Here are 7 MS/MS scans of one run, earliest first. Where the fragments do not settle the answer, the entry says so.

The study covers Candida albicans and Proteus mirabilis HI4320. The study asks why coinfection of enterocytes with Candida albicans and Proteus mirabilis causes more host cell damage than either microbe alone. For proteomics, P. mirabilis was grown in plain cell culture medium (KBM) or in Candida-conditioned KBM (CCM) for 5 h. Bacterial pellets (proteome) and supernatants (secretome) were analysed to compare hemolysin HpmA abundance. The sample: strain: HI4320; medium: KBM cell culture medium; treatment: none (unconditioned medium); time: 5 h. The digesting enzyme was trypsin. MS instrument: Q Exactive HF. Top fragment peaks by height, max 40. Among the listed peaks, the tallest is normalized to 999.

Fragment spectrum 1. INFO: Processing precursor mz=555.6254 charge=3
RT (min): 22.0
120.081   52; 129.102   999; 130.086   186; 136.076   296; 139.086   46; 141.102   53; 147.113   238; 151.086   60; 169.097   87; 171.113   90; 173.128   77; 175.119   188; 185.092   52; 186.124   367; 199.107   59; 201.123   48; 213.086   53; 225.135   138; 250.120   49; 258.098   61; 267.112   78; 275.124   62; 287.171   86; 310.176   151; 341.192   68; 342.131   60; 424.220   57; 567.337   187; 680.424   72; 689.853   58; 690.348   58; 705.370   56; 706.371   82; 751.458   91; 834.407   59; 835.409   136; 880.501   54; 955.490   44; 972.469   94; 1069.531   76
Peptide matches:
#1 GKTPTDADRVTVNYK - 90%
Cleavages seen: 5 of 14
Peak labels: [(129.10, "y1-H2O"), (130.09, "y1-NH3"), (136.08, "immonium Y"), (147.11, "y1"), (169.10, "b2-NH3"), (186.12, "b2"), (287.17, "b3"), (310.18, "y2"), (424.22, "y3"), (689.85, "y12^2"), (706.37, "y6-NH3")]
Further peaks fit a co-eluting peptide: ETEAIGHVVR [z=2] - y1 175.12, y5 567.34, y6 680.42, y7 751.46, y8 880.50

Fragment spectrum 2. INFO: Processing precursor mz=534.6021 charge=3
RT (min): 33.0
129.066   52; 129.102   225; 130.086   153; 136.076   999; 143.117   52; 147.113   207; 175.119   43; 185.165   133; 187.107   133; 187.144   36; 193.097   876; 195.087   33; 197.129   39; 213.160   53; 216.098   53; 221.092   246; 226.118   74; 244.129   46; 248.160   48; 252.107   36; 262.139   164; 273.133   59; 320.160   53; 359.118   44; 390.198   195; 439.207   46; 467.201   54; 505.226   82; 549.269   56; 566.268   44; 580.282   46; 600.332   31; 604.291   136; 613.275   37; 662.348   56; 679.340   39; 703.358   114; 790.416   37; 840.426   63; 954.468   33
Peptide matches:
#1 GYVLTNNHVVDGADK - 99%
Cleavages seen: 10 of 14
Peak labels: [(129.07, "int GA"), (129.10, "y1-H2O"), (130.09, "y1-NH3"), (136.08, "immonium Y"), (147.11, "y1"), (185.17, "int VL-CO"), (193.10, "a2"), (213.16, "int VL"), (216.10, "int TN"), (221.09, "b2"), (244.13, "y2-H2O"), (252.11, "int NH"), (262.14, "y2"), (320.16, "b3"), (359.12, "int DGAD"), (390.20, "y4"), (467.20, "int TNNH"), (505.23, "y5"), (604.29, "y6"), (703.36, "y7"), (840.43, "y8"), (954.47, "y9")]

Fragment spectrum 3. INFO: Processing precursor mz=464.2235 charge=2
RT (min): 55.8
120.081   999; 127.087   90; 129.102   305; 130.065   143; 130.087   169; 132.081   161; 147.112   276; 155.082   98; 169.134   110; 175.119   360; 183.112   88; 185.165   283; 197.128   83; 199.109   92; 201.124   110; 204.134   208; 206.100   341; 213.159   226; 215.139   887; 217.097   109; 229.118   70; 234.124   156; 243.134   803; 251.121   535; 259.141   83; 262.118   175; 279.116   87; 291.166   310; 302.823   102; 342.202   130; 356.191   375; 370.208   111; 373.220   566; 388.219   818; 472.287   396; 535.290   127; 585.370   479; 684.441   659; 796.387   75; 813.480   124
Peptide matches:
#1 MFNFPSGK - 99%
Cleavages seen: 6 of 7
Peak labels: [(120.08, "immonium F"), (129.10, "y1-H2O"), (130.09, "y1-NH3"), (147.11, "y1"), (204.13, "y2"), (251.12, "a2"), (259.14, "y5-H2O^2"), (279.12, "b2"), (291.17, "y3"), (370.21, "y4-H2O"), (388.22, "y4"), (535.29, "y5")]

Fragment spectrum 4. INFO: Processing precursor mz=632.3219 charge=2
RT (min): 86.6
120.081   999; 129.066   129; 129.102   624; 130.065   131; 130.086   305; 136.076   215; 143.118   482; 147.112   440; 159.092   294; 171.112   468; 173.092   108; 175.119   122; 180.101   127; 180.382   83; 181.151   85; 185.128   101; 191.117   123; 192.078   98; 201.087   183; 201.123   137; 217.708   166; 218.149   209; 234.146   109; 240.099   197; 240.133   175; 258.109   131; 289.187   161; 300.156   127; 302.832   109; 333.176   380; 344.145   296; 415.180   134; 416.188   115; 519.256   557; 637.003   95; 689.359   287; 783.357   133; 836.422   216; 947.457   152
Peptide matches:
#1 VAEQFGIWGEK - 99%
Cleavages seen: 7 of 10
Peak labels: [(120.08, "immonium F"), (129.10, "y1-H2O"), (130.09, "y1-NH3"), (143.12, "a2"), (147.11, "y1"), (159.09, "immonium W"), (171.11, "b2"), (173.09, "int AE-CO"), (201.09, "int AE"), (240.10, "int EQ-H2O"), (258.11, "int EQ"), (300.16, "b3"), (333.18, "y3"), (519.26, "y4"), (689.36, "y6"), (836.42, "y7"), (947.46, "y8-NH3")]

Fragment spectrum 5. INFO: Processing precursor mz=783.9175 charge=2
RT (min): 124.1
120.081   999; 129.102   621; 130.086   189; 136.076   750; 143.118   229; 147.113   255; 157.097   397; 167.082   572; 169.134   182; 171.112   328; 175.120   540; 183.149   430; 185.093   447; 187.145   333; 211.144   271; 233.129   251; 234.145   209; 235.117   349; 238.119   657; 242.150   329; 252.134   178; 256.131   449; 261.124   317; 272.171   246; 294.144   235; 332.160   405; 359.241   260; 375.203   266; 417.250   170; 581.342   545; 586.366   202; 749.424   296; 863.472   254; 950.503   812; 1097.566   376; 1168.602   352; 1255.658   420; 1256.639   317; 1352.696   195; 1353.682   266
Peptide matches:
#1 LTPSAFSNYNIALR - 99%
Cleavages seen: 10 of 13
Peak labels: [(120.08, "immonium F"), (136.08, "immonium Y"), (175.12, "y1"), (187.15, "a2"), (238.12, "int PSA-H2O"), (256.13, "int PSA"), (359.24, "y3"), (586.37, "y5"), (749.42, "y6"), (863.47, "y7"), (950.50, "y8"), (1097.57, "y9"), (1168.60, "y10"), (1255.66, "y11"), (1352.70, "y12")]

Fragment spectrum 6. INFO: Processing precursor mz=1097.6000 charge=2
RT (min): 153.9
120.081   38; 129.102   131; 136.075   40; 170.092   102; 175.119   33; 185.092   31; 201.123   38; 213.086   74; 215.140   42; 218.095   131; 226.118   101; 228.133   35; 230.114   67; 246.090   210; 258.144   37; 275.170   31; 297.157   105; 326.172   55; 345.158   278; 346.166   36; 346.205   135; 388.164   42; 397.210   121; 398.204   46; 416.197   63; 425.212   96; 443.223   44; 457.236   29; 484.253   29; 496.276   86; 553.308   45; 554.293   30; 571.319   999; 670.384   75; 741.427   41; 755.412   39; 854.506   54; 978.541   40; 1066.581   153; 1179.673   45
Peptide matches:
#1 NMVAAGSGITLLPDLAVPQAQK - 99%
Cleavages seen: 11 of 21
Peak labels: [(129.10, "y1-H2O"), (185.09, "int PD-CO"), (213.09, "int PD"), (215.14, "int IT"), (218.10, "a2"), (226.12, "int PQ"), (246.09, "b2"), (258.14, "y2-NH3"), (275.17, "y2"), (297.16, "int PQA"), (326.17, "int LPD"), (345.16, "b3"), (346.21, "y3"), (397.21, "int PDLA"), (416.20, "b4"), (425.21, "int PQAQ"), (457.24, "y4-NH3"), (496.28, "int PDLAV"), (554.29, "y5-NH3"), (571.32, "y5"), (670.38, "y6"), (741.43, "y7"), (854.51, "y8"), (1066.58, "y10"), (1179.67, "y11")]

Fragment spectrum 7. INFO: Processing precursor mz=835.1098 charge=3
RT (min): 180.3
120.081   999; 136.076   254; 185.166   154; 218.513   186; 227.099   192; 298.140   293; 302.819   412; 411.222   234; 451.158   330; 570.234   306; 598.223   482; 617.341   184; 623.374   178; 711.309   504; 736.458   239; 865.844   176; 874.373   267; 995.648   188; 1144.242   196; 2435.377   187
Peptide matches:
#1 (-17.03)-QHSDFLYLTGFSEPEAILVLIK - 60%
Peak labels: [(120.08, "immonium F"), (136.08, "immonium Y"), (298.14, "int PEA"), (411.22, "int PEAI"), (451.16, "b4"), (570.23, "a5"), (598.22, "b5"), (623.37, "int PEAILV"), (711.31, "b6"), (874.37, "b7"), (995.65, "y9")]